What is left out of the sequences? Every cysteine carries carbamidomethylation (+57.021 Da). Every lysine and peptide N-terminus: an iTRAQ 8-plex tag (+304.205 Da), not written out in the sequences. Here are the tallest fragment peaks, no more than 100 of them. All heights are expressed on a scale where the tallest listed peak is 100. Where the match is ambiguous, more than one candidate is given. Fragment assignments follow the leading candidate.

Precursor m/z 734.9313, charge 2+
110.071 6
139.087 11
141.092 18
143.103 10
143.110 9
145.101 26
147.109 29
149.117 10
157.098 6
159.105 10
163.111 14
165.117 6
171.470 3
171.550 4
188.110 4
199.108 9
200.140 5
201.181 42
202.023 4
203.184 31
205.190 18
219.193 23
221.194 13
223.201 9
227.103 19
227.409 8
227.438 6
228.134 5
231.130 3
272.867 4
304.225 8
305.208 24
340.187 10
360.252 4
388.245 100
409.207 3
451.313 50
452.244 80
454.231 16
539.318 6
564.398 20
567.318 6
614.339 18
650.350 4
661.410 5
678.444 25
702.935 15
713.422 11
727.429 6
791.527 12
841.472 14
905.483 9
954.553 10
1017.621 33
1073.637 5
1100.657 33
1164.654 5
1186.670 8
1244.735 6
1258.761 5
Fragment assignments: {"y1 +K": 451.313, "y2 +I": 564.398, "y3 +N": 678.444, "y4 +I": 791.527, "y6 +PE": 1017.621, "b1 +M(ox)": 452.244, "b5": 905.483, "y3-NH3": 661.410, "b3-CH4SO": 614.339, "b4-CH4SO": 727.429, "b5-CH4SO": 841.472, "b6-CH4SO": 954.553, "a3": 650.350, "precursor-CH4SO++": 702.935, "int(PEI)": 340.187, "int(PEIN)": 454.231}
Best hit: M(ox)PEINIK - secure
PTMs: oxidation on M1; Molecular formula: C51[13C]14H113N15[15N]2O18S; Monoisotopic mass: 1467.8581 Da; Explained intensity: 36%; Bonds covered: 5 of 6; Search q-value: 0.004; Precursor neutral mass: 1467.848 Da

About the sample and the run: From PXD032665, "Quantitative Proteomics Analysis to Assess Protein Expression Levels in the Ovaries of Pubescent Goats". The sample was taken from Capra hircus. The proteins had been digested by trypsin. Analysis was carried out on Q Exactive HF.